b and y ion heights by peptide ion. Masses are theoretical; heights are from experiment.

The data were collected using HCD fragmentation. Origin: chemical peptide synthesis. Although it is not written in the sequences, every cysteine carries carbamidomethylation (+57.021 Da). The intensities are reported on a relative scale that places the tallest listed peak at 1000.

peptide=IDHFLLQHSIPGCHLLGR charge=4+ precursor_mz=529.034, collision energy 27
productMz:175.119 | relInt:52 | assignment:y1
productMz:229.118 | relInt:48 | assignment:b2
productMz:232.140 | relInt:60 | assignment:y2
productMz:298.187 | relInt:76 | assignment:y5^2
productMz:345.224 | relInt:405 | assignment:y3
productMz:366.177 | relInt:206 | assignment:b3
productMz:416.221 | relInt:374 | assignment:y11^3
productMz:455.240 | relInt:1000 | assignment:y8^2
productMz:458.309 | relInt:307 | assignment:y4
productMz:496.602 | relInt:75 | assignment:y13^3
productMz:502.769 | relInt:94 | assignment:b8^2
productMz:511.782 | relInt:103 | assignment:y9^2
productMz:534.296 | relInt:74 | assignment:y14^3
productMz:546.285 | relInt:260 | assignment:b9^2
productMz:552.609 | relInt:309 | assignment:b14^3
productMz:555.298 | relInt:102 | assignment:y10^2
productMz:583.319 | relInt:509 | assignment:y15^3
productMz:623.827 | relInt:335 | assignment:y11^2
productMz:626.330 | relInt:179 | assignment:b5
productMz:629.005 | relInt:221 | assignment:y16^3
productMz:667.348 | relInt:277 | assignment:y17^3
productMz:739.414 | relInt:76 | assignment:b6
productMz:744.399 | relInt:172 | assignment:y13^2
productMz:867.472 | relInt:87 | assignment:b7
productMz:909.472 | relInt:395 | assignment:y8

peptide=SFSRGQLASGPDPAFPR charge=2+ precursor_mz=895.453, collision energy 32
productMz:175.119 | relInt:9 | assignment:y1
productMz:235.108 | relInt:12 | assignment:b2
productMz:272.172 | relInt:33 | assignment:y2
productMz:478.241 | relInt:11 | assignment:b4
productMz:587.330 | relInt:1000 | assignment:y5
productMz:943.463 | relInt:13 | assignment:y9
productMz:1014.500 | relInt:25 | assignment:y10
productMz:1203.575 | relInt:542 | assignment:b12
productMz:1312.664 | relInt:8 | assignment:y13
productMz:1371.665 | relInt:9 | assignment:b14
productMz:1518.734 | relInt:9 | assignment:b15

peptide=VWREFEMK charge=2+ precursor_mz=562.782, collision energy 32
productMz:147.113 | relInt:948 | assignment:y1
productMz:278.153 | relInt:515 | assignment:y2
productMz:424.208 | relInt:79 | assignment:b6^2
productMz:442.256 | relInt:62 | assignment:b3
productMz:513.247 | relInt:119 | assignment:y7^2
productMz:554.264 | relInt:384 | assignment:y4
productMz:571.299 | relInt:91 | assignment:b4
productMz:718.367 | relInt:76 | assignment:b5
productMz:839.408 | relInt:132 | assignment:y6
productMz:847.410 | relInt:1000 | assignment:b6
productMz:978.450 | relInt:276 | assignment:b7
productMz:1025.487 | relInt:82 | assignment:y7

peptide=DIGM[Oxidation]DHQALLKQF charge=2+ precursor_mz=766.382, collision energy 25
productMz:166.086 | relInt:185 | assignment:y1
productMz:229.118 | relInt:58 | assignment:b2
productMz:294.145 | relInt:472 | assignment:y2
productMz:422.240 | relInt:450 | assignment:y3
productMz:535.324 | relInt:111 | assignment:y4
productMz:619.814 | relInt:95 | assignment:b11^2
productMz:648.408 | relInt:73 | assignment:y5
productMz:652.327 | relInt:459 | assignment:y11^2
productMz:683.843 | relInt:1000 | assignment:b12^2
productMz:708.869 | relInt:314 | assignment:y12^2
productMz:813.320 | relInt:145 | assignment:b7
productMz:884.357 | relInt:139 | assignment:b8
productMz:984.562 | relInt:71 | assignment:y8
productMz:997.441 | relInt:390 | assignment:b9
productMz:1110.525 | relInt:644 | assignment:b10
productMz:1238.620 | relInt:350 | assignment:b11
productMz:1303.646 | relInt:58 | assignment:y11

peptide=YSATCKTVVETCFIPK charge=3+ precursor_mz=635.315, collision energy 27
productMz:147.113 | relInt:409 | assignment:y1
productMz:244.166 | relInt:979 | assignment:y2
productMz:251.103 | relInt:438 | assignment:b2
productMz:357.250 | relInt:87 | assignment:y3
productMz:406.684 | relInt:58 | assignment:b7^2
productMz:456.218 | relInt:87 | assignment:b8^2
productMz:661.363 | relInt:133 | assignment:y11^2
productMz:664.349 | relInt:170 | assignment:y5
productMz:711.313 | relInt:58 | assignment:b6
productMz:741.378 | relInt:212 | assignment:y12^2
productMz:765.396 | relInt:427 | assignment:y6
productMz:791.902 | relInt:412 | assignment:y13^2
productMz:812.361 | relInt:164 | assignment:b7
productMz:827.421 | relInt:1000 | assignment:y14^2
productMz:830.889 | relInt:81 | assignment:b14^2
productMz:870.937 | relInt:836 | assignment:y15^2
productMz:894.439 | relInt:632 | assignment:y7
productMz:911.429 | relInt:298 | assignment:b8
productMz:993.507 | relInt:521 | assignment:y8
productMz:1092.576 | relInt:145 | assignment:y9
productMz:1193.623 | relInt:64 | assignment:y10

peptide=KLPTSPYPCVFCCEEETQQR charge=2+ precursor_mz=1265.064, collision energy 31
productMz:175.119 | relInt:135 | assignment:y1
productMz:242.186 | relInt:71 | assignment:b2
productMz:303.178 | relInt:82 | assignment:y2
productMz:339.239 | relInt:23 | assignment:b3
productMz:431.236 | relInt:84 | assignment:y3
productMz:440.287 | relInt:44 | assignment:b4
productMz:527.319 | relInt:183 | assignment:b5
productMz:532.284 | relInt:246 | assignment:y4
productMz:661.326 | relInt:179 | assignment:y5
productMz:787.435 | relInt:298 | assignment:b7
productMz:790.369 | relInt:142 | assignment:y6
productMz:871.850 | relInt:801 | assignment:y13^2
productMz:919.412 | relInt:67 | assignment:y7
productMz:953.382 | relInt:88 | assignment:y14^2
productMz:1001.908 | relInt:483 | assignment:y15^2
productMz:1044.518 | relInt:26 | assignment:b9
productMz:1045.424 | relInt:255 | assignment:y16^2
productMz:1079.442 | relInt:124 | assignment:y8
productMz:1143.587 | relInt:70 | assignment:b10
productMz:1144.474 | relInt:1000 | assignment:y18^2
productMz:1201.016 | relInt:153 | assignment:y19^2
productMz:1239.473 | relInt:209 | assignment:y9
productMz:1290.655 | relInt:34 | assignment:b11
productMz:1386.541 | relInt:411 | assignment:y10
productMz:1485.610 | relInt:115 | assignment:y11
productMz:1645.640 | relInt:53 | assignment:y12
productMz:1742.693 | relInt:643 | assignment:y13
productMz:1905.756 | relInt:26 | assignment:y14

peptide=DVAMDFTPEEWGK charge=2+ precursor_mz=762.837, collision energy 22
productMz:147.113 | relInt:61 | assignment:y1
productMz:204.134 | relInt:187 | assignment:y2
productMz:215.103 | relInt:551 | assignment:b2
productMz:286.140 | relInt:857 | assignment:b3
productMz:390.214 | relInt:166 | assignment:y3
productMz:417.180 | relInt:188 | assignment:b4
productMz:519.256 | relInt:54 | assignment:y4
productMz:532.207 | relInt:165 | assignment:b5
productMz:620.271 | relInt:136 | assignment:y10^2
productMz:655.790 | relInt:204 | assignment:y11^2
productMz:679.276 | relInt:183 | assignment:b6
productMz:745.352 | relInt:1000 | assignment:y6
productMz:780.323 | relInt:249 | assignment:b7
productMz:846.399 | relInt:510 | assignment:y7
productMz:993.468 | relInt:439 | assignment:y8
productMz:1108.495 | relInt:728 | assignment:y9
productMz:1135.461 | relInt:28 | assignment:b10
productMz:1239.535 | relInt:427 | assignment:y10
productMz:1310.572 | relInt:290 | assignment:y11

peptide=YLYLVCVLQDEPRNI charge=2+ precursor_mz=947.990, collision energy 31
productMz:277.155 | relInt:1000 | assignment:b2
productMz:402.246 | relInt:39 | assignment:y3
productMz:440.218 | relInt:804 | assignment:b3
productMz:499.299 | relInt:790 | assignment:y4
productMz:553.302 | relInt:242 | assignment:b4
productMz:628.341 | relInt:316 | assignment:y5
productMz:652.370 | relInt:101 | assignment:b5
productMz:743.368 | relInt:275 | assignment:y6
productMz:812.401 | relInt:92 | assignment:b6
productMz:866.459 | relInt:7 | assignment:y14^2
productMz:871.427 | relInt:451 | assignment:y7
productMz:911.470 | relInt:49 | assignment:b7
productMz:984.511 | relInt:547 | assignment:y8
productMz:1024.554 | relInt:10 | assignment:b8
productMz:1083.579 | relInt:272 | assignment:y9
productMz:1152.612 | relInt:9 | assignment:b9
productMz:1243.610 | relInt:950 | assignment:y10
productMz:1267.639 | relInt:7 | assignment:b10
productMz:1342.678 | relInt:438 | assignment:y11
productMz:1455.762 | relInt:152 | assignment:y12
productMz:1618.826 | relInt:55 | assignment:y13